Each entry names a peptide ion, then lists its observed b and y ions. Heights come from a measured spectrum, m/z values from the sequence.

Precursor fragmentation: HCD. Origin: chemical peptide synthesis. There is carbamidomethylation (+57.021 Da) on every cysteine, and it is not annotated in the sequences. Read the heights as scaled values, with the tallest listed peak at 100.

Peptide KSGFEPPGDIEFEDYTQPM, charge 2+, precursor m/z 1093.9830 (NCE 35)
150.058 9 y1
216.134 1 b2
247.111 100 y2
375.170 2 y3
420.224 2 b4
458.214 1 b9^2+
514.756 1 b10^2+
549.267 22 b5
579.277 2 b11^2+
646.320 5 b6
652.812 1 b12^2+
717.333 1 b13^2+
743.372 1 b7
774.846 1 b14^2+
800.394 1 b8
906.902 1 b16^2+
915.421 9 b9
1028.505 6 b10
1157.547 11 b11
1304.616 2 b12
1433.658 1 b13

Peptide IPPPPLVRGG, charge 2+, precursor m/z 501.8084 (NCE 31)
133.061 1 y2
211.144 15 b2
289.162 1 y3
299.687 4 y6^2+
308.197 1 b3
348.214 29 y7^2+
388.230 1 y4
396.740 38 y8^2+
405.250 1 b4
445.266 58 y9^2+
501.314 1 y5
502.302 1 b5
598.367 12 y6
695.420 29 y7
792.473 100 y8
889.525 3 y9

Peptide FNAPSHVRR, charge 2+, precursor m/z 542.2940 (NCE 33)
175.119 100 y1
262.119 36 b2
333.156 14 b3
376.220 16 y6^2+
411.738 12 y7^2+
751.432 14 y6

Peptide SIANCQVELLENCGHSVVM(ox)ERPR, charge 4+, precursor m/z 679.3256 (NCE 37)
175.119 9 y1
201.123 100 b2
214.640 3 y3^2+
352.679 2 y5^2+
376.198 1 y9^3+
386.203 10 b4
402.213 3 y6^2+
428.273 17 y3
448.548 4 y11^3+
451.747 2 y7^2+
486.563 6 y12^3+
495.263 9 y8^2+
529.577 5 y13^3+
557.315 4 y4
563.793 6 y9^2+
567.272 12 y14^3+
592.304 14 y10^2+
604.966 5 y15^3+
647.980 2 y16^3+
672.319 13 y11^2+
704.351 1 y5
729.340 30 y12^2+
773.361 3 b7
793.862 39 y13^2+
803.419 2 y6
850.404 31 y14^2+
906.946 25 y15^2+
971.467 29 y16^2+
989.520 26 y8
1021.001 14 y17^2+
1085.031 4 y18^2+

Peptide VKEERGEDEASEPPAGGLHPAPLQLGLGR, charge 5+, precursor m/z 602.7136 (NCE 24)
175.119 2 y1
232.140 4 y2
258.169 5 y5^2+
322.198 2 y6^2+
345.224 7 y3
402.246 62 y4
427.266 2 y8^2+
472.228 1 b8^2+
511.311 2 y10^2+
515.330 52 y5
518.635 2 y16^3+
536.749 5 b9^2+
550.986 48 y17^3+
572.267 12 b10^2+
615.784 16 b11^2+
643.389 9 y6
663.648 1 b19^3+
680.305 100 b12^2+
693.404 13 y14^2+
719.678 62 b21^3+
752.029 6 b22^3+
777.449 40 y16^2+
789.724 49 b23^3+
790.068 52 y24^3+
825.976 10 y17^2+
832.410 25 b24^3+
853.525 5 y8
1021.615 5 y10
1079.014 2 b21^2+
1184.082 2 b23^2+
1359.602 11 b12

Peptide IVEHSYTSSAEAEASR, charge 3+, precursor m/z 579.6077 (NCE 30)
175.119 22 y1
213.160 6 b2
262.151 14 y2
267.138 2 y5^2+
331.659 2 y6^2+
333.188 39 y3
415.706 4 b7^2+
462.231 56 y4
479.261 6 b4
533.268 100 y5
566.293 12 b5
602.778 4 b11^2+
662.310 80 y6
729.357 11 b6
733.348 27 y7
820.380 13 y8
830.404 11 b7
907.412 7 y9
917.436 9 b8
1004.468 8 b9
1075.505 9 b10
1204.548 5 b11